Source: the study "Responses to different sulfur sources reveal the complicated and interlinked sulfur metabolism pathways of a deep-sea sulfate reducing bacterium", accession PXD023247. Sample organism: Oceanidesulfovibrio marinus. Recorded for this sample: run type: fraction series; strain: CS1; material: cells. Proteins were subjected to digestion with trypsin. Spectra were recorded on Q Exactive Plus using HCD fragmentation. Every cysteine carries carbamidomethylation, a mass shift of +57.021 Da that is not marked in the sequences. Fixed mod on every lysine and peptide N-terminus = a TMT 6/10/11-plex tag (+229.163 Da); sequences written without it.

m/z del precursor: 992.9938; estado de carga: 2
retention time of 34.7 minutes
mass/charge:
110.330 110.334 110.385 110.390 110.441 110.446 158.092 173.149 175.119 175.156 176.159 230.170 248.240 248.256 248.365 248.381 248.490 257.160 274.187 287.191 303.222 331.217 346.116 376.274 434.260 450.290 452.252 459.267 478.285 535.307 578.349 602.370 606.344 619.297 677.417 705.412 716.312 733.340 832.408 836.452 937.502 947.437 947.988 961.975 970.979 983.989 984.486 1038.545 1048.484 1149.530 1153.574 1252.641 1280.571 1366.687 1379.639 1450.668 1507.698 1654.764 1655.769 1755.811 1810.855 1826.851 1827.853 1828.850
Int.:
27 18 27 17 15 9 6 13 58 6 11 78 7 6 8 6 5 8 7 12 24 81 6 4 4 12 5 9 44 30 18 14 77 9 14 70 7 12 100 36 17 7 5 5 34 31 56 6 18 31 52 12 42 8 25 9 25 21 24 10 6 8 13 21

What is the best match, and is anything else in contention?
TFGAVMTTDVNCGQVR (prob. 0.99)

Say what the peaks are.
y(1)-NH3 158.092 | y(1) 175.119 | tag ion 230.170 | y(2)-NH3 257.160 | y(2) 274.187 | a(1) 303.222 | b(1) 331.217 | int(CGQ) 346.116 | a(2) 450.290 | y(4) 459.267 | b(2) 478.285 | b(3) 535.307 | a(4) 578.349 | b(4) 606.344 | y(5) 619.297 | a(5) 677.417 | b(5) 705.412 | y(6)-NH3 716.312 | y(6) 733.340 | y(7) 832.408 | b(6) 836.452 | b(7) 937.502 | y(8) 947.437 | precursor-H2O^2 983.989 | precursor-NH3^2 984.486 | b(8) 1038.545 | y(9) 1048.484 | y(10) 1149.530 | b(9) 1153.574 | b(10) 1252.641 | y(11) 1280.571 | b(11) 1366.687 | y(12) 1379.639 | y(13) 1450.668 | y(14) 1507.698 | y(15) 1654.764 | y(15) M+1 1655.769 | b(15) 1810.855

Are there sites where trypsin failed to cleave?
Zero missed sites.

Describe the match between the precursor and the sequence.
The computed m/z is 992.9927; the error is therefore +1.1 ppm.